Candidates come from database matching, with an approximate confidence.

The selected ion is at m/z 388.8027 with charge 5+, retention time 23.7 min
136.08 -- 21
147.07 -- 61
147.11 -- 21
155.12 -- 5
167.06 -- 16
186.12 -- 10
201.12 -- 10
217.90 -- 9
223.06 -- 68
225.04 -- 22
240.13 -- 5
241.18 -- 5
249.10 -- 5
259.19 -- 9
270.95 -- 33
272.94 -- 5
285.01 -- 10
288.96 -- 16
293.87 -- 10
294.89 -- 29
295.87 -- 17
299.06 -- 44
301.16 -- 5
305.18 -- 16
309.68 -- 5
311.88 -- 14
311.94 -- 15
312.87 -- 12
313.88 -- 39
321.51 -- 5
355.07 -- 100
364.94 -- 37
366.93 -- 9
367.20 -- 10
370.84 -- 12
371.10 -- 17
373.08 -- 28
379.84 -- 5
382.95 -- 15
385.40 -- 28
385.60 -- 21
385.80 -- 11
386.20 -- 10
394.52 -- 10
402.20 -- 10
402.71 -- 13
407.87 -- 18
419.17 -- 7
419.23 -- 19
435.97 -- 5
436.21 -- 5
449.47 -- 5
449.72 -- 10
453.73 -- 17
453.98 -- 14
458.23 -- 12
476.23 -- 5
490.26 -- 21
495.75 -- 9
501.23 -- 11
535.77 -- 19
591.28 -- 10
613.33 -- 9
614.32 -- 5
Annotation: y1 +K = 147.11, y3 +GT = 305.18, y4 +N = 419.23, y5 +A = 490.26, y6^2 +K = 309.68, y7^2 +D = 367.20, y8^2 +A = 402.71, y10^2 +HE = 535.77, y13^3 +DIQ = 476.23, y4-17 = 402.20, y6-17^2 = 301.16, y9-18^2 = 458.23, y11-17^2 = 591.28, b3-17 = 240.13, b9-17^2 = 495.75, precursor-17^5 = 385.40, precursor-17^5 iso1 = 385.60, precursor-17^5 iso2 = 385.80
Matches:
1. KAGKEDIQHEADKANGTK 99%
Modifications: none | Chemical formula: C80H134N26O30 | Calculated monoisotopic mass: 1938.9759 Da | Precursor mass error: +0.6 ppm | Matched intensity: 22%

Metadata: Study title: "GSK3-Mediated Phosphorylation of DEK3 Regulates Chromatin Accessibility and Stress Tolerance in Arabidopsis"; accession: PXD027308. Species of origin: Arabidopsis thaliana. Conditions of this sample: material: seedling nuclei; time: 10 days old; genotype: DEK3 T313A-GFP (phospho-null); treatment: GFP immunoprecipitation; extract: anti-GFP pull-down of cross-linked nuclear extract. Peptides were generated by digestion with trypsin. Instrument used: Q Exactive. Fragmentation used: HCD.